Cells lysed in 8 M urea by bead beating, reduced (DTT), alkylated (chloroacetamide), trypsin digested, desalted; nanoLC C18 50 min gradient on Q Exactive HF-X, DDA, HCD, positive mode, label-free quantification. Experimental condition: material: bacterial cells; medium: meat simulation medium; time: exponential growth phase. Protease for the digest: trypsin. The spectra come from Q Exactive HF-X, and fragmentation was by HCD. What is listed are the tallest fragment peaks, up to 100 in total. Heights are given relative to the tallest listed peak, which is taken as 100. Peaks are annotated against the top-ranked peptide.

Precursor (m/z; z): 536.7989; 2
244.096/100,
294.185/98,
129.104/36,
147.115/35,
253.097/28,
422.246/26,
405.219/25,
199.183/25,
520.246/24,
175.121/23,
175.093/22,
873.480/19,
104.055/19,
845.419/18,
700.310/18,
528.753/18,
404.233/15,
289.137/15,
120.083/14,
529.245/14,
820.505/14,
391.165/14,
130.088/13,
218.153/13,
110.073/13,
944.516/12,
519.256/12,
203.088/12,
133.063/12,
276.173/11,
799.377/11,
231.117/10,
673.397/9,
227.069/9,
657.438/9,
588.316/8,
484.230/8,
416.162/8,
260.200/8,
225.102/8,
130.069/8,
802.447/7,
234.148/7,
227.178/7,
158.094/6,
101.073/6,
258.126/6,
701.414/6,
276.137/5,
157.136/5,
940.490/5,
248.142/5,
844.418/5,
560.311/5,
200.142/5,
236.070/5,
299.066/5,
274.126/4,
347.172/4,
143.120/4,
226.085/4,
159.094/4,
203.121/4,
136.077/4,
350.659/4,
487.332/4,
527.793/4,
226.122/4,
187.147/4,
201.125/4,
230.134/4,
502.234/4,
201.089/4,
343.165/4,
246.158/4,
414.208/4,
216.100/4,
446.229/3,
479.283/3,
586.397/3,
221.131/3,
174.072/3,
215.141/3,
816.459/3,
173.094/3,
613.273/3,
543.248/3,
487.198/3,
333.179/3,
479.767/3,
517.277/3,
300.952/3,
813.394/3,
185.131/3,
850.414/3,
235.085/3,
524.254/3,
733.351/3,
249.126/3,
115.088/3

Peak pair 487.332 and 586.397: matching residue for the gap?
The observed gap, 99.065, agrees with the residue mass of valine (V), 99.068.

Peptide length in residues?
10 residues long.

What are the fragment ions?
147.115 [y1 +K] | 260.200 [y2 +L] | 487.332 [y5 +GGI] | 586.397 [y6 +V] | 657.438 [y7 +A] | 820.505 [y8 +Y] | 479.283 [y9^2+ +H] | 253.097 [b2 +DH] | 416.162 [b3 +Y] | 487.198 [b4 +A] | 700.310 [b7 +VGG] | 350.659 [b7^2+] | 813.394 [b8 +I] | 129.104 [y1-18] | 130.088 [y1-17] | 235.085 [b2-18] | 225.102 [a2] | 527.793 [precursor-18^2+] | 110.073 [Imm-H] | 136.077 [Imm-Y]

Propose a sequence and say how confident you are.
DHYAVGGILK
Estimated confidence: 0.99
Could also be: none found

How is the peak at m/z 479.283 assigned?
The peak at m/z 479.283 comes from y9^2+, that is, the last 9 residues (HYAVGGILK), charge 2+.

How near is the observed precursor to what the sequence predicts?
The calculated value is m/z 536.7929, and the resulting error is +11.1 ppm.

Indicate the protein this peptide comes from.
Tautomerase (C122C_0336, A0A9Q3XSV1, Leuconostoc gasicomitatum), residues 49 to 58.